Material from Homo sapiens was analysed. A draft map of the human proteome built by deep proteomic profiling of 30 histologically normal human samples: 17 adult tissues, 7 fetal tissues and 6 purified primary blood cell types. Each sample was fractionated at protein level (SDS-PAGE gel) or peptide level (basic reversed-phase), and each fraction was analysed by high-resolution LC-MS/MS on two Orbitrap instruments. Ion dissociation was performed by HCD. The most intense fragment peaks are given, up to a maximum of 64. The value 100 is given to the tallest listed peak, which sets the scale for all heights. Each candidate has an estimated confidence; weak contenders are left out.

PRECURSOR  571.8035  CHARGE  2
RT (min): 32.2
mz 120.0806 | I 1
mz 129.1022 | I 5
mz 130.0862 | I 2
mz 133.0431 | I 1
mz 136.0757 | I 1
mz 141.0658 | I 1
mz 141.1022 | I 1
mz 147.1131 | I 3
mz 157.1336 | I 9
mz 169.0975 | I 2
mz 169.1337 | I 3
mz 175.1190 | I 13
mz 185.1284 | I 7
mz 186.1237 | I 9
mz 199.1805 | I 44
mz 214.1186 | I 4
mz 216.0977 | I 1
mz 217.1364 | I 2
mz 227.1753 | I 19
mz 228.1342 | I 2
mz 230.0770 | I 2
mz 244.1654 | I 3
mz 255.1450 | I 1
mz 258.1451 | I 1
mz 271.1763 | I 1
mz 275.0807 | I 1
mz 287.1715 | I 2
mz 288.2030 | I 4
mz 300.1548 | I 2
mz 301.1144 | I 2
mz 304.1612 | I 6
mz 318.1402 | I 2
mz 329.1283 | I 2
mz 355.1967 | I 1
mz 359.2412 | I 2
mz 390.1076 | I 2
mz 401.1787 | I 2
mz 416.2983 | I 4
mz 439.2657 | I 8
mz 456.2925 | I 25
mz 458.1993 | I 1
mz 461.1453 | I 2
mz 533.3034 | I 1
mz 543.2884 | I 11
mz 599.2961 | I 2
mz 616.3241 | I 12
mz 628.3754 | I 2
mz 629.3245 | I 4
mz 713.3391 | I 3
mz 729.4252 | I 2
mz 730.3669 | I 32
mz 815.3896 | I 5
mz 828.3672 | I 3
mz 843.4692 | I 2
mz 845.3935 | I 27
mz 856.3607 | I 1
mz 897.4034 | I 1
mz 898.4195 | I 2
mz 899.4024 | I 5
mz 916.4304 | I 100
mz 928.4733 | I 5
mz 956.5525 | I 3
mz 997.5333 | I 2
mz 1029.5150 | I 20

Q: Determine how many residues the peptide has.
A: Number of residues: 10.

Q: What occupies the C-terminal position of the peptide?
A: Arginine, R.

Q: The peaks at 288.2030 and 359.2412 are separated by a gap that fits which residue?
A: The interval measures 71.0382 and matches alanine (A), residue mass 71.0371.

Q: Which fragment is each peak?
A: 175.1190 (y1) | 288.2030 (y2) | 359.2412 (y3) | 456.2925 (y4) | 616.3241 (y5) | 730.3669 (y6) | 845.3935 (y7) | 916.4304 (y8) | 1029.5150 (y9) | 227.1753 (b2) | 271.1763 (y2-NH3) | 439.2657 (y4-NH3) | 599.2961 (y5-NH3) | 300.1548 (y5-NH3++) | 713.3391 (y6-NH3) | 828.3672 (y7-NH3) | 899.4024 (y8-NH3) | 199.1805 (a2) | 141.1022 (internal PA-CO) | 157.1336 (internal LA-CO) | 169.0975 (internal PA) | 185.1284 (internal LA) | 230.0770 (internal N(deam)N) | 275.0807 (internal NC(cam)) | 301.1144 (internal AN(deam)N) | 329.1283 (internal C(cam)PA) | 390.1076 (internal N(deam)NC(cam)) | 461.1453 (internal AN(deam)NC(cam)) | 133.0431 (imm C(cam))

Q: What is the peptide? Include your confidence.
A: ILAN(deam)NC(cam)PALR - 99%

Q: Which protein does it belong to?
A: Large ribosomal subunit protein eL30 (RPL30, P62888), residues 47 to 56.